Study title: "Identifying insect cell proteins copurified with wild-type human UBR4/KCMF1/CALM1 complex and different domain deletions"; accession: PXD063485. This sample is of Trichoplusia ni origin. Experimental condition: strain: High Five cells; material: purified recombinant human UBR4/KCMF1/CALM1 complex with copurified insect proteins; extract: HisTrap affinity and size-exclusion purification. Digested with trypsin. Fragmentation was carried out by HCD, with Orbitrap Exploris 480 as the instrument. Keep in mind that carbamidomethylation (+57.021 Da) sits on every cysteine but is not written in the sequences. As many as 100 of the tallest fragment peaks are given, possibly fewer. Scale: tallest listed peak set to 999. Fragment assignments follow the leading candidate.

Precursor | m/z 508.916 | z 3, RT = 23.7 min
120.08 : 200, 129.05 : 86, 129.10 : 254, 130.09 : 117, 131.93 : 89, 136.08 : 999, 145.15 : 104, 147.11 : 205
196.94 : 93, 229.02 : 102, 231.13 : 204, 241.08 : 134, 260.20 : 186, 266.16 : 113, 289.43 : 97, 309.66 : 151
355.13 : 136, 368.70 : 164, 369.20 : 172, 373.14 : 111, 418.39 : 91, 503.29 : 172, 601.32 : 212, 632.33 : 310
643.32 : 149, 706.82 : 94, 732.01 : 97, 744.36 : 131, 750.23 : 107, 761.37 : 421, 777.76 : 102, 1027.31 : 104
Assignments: 147.11 is y1+; 260.20 is y2+; 503.29 is y4+; 632.33 is y5+; 761.37 is y6+; 266.16 is b2+; 601.32 is b5+; 129.10 is y1-H2O+; 130.09 is y1-NH3+; 355.13 is internal EDQ-H2O; 373.14 is internal EDQ; 120.08 is imm(F); 136.08 is imm(Y)
Likeliest peptide: KHFSTYEEDQLK
How sure: 0.99
Monoisotopic mass: 1523.7256 Da; Backbone bonds with an ion: 7 of 11; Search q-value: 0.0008; Species: Trichoplusia ni